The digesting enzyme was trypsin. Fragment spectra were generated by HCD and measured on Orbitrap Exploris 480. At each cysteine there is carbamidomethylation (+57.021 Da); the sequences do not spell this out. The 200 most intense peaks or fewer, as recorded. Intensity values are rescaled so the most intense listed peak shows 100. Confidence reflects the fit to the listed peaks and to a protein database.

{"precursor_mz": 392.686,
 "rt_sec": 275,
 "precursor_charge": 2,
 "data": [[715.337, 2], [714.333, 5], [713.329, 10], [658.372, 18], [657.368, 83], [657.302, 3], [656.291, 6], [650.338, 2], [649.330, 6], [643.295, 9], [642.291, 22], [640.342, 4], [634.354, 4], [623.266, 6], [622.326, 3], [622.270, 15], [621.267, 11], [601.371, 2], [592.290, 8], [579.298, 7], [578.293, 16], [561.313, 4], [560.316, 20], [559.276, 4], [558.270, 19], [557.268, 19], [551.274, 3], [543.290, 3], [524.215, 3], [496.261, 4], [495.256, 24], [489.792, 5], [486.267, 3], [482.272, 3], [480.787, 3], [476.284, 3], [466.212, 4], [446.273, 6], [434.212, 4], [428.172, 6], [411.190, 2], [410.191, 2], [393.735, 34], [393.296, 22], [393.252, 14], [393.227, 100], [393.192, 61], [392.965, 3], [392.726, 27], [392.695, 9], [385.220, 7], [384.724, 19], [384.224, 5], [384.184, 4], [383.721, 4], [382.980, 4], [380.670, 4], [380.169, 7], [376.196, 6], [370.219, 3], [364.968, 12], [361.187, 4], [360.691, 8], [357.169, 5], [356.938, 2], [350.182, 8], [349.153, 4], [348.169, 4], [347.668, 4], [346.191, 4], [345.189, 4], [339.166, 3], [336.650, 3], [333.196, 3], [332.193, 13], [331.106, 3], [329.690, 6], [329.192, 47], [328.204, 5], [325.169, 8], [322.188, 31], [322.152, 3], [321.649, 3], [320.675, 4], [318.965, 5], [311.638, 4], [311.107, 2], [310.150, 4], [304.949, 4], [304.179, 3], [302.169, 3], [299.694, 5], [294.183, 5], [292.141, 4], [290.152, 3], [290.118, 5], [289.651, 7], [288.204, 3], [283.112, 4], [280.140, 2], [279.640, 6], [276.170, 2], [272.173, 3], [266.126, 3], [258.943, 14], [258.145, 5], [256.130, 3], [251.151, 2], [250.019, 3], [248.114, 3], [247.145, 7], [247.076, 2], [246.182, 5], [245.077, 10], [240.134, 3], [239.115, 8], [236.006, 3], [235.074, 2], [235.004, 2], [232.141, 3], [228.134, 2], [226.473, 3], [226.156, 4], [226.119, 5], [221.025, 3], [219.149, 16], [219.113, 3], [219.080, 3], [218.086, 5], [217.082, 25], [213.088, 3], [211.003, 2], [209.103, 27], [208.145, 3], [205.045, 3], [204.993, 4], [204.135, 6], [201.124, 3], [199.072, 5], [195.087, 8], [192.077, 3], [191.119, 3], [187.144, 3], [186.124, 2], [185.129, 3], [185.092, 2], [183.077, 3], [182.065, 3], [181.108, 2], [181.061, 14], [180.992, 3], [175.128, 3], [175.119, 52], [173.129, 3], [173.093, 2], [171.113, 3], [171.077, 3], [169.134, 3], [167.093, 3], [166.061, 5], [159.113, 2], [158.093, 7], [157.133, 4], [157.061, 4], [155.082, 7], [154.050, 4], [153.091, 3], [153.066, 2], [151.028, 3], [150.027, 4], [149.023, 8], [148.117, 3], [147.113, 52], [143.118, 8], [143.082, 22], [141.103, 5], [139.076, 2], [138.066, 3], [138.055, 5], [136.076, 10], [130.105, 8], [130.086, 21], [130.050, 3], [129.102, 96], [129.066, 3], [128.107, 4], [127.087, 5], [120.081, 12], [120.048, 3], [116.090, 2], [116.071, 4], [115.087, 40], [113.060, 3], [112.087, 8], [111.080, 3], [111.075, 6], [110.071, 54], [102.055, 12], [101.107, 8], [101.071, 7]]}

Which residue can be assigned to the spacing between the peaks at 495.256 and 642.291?
Between the peaks lies a gap of 147.035, matching methionine (M) with oxidation, for which the residue mass is 147.035.

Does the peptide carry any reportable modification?
Yes, it carries oxidation on M3.

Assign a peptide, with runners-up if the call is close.
1. AAM[Oxidation]YGQK [almost certain, 98%]

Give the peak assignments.
147.113 y1, 332.193 y3, 495.256 y4, 642.291 y5, 321.649 y5++, 713.329 y6, 357.169 y6++, 143.082 b2, 290.118 b3, 129.102 y1-H2O, 130.086 y1-NH3, 258.145 y2-NH3, 578.293 y5-CH4SO, 289.651 y5-CH4SO++, 649.330 y6-CH4SO, 325.169 y6-CH4SO++, 226.119 b3-CH4SO, 115.087 a2, 101.071 immonium Q, 101.107 immonium K, 136.076 immonium Y, 116.090 a2 13C, 130.105 y1-H2O 13C, 148.117 y1 13C, 290.152 y5-CH4SO++ 13C, 333.196 y3 13C, 496.261 y4 13C, 579.298 y5-CH4SO 13C, 643.295 y5 13C, 650.338 y6-CH4SO 13C, 714.333 y6 13C, 715.337 y6 13C2